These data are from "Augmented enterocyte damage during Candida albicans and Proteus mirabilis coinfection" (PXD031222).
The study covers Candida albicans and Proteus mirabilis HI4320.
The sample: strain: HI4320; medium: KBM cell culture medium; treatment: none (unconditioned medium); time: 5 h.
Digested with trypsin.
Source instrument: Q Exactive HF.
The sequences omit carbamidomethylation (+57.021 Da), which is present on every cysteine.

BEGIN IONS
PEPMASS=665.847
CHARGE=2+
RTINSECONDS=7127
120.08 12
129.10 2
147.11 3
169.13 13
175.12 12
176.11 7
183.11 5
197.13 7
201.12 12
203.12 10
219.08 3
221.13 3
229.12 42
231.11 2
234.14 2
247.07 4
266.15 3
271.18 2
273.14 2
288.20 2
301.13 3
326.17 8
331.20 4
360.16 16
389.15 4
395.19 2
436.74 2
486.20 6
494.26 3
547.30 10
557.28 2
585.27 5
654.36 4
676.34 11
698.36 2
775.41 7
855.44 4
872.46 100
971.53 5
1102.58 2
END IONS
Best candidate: LDMVPVECVIR 99%
Mods: only the fixed ones
Formula: C57H99N15O17S2
Monoisotopic mass: 1329.6785 Da
Explained intensity: 84%
Bonds covered: 8 of 10
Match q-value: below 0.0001
Taxon: Proteus mirabilis
Precursor neutral mass: 1329.679 Da
Residues the ladder does not order: L1-D2, C8-V9
Annotation:
169.13,VP-CO internal
175.12,y1
197.13,VP internal
201.12,a2
203.12,MV-CO internal
219.08,DM-CO internal
229.12,b2
231.11,MV internal
247.07,DM internal
271.18,y2-NH3
288.20,y2
326.17,PVE internal
360.16,b3
389.15,VEC internal
436.74,y7^2
486.20,PVEC internal
547.30,y4
585.27,PVECV internal
676.34,y5
698.36,PVECVI internal
775.41,y6
855.44,y7-NH3
872.46,y7
971.53,y8
1102.58,y9